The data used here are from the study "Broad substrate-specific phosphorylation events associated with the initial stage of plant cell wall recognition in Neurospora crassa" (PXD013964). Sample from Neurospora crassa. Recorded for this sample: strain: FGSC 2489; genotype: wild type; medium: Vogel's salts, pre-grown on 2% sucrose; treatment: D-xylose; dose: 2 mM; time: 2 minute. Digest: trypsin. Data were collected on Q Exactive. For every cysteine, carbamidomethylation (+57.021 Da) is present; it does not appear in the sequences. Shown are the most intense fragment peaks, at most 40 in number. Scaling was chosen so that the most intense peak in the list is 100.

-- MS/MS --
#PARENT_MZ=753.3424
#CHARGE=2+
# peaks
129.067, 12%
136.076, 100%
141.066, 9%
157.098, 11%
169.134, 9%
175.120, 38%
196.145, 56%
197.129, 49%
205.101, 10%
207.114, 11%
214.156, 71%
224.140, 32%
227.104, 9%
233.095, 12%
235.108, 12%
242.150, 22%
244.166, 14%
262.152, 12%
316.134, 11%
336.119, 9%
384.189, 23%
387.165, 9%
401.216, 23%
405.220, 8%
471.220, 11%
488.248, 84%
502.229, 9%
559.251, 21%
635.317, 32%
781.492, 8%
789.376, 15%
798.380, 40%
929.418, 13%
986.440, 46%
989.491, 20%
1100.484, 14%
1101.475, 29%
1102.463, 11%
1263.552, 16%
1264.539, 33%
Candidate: QLYN[Deamidated]GMYFSPER (prob. 85%); or QLYNGMYFSPER via the M+1 peak (prob. 15%)
Deamidation and a 13C precursor both add about 1 Da.
Modifications: deamidation on N4
Formula: C68H96N16O21S
Calculated mass: 1504.6657 Da
Matched intensity: 69%
Bond coverage: 9 of 11
Precursor neutral mass: 1504.670 Da
Order taken from the database: Q1-L2, P10-E11
Fragment assignments for the first candidate:
m/z 136.076: imm. Y
m/z 175.120: y(1)
m/z 207.114: int. FS-CO
m/z 214.156: a(2)
m/z 224.140: b(2)-H2O
m/z 227.104: int. PE
m/z 235.108: int. FS
m/z 242.150: b(2)
m/z 336.119: int. YN[Deamidated]G
m/z 384.189: y(3)-NH3
m/z 401.216: y(3)
m/z 405.220: b(3)
m/z 471.220: y(4)-NH3
m/z 488.248: y(4)
m/z 502.229: b(4)-H2O
m/z 559.251: b(5)-H2O
m/z 635.317: y(5)
m/z 798.380: y(6)
m/z 929.418: y(7)
m/z 986.440: y(8)
m/z 1101.475: y(9)
m/z 1264.539: y(10)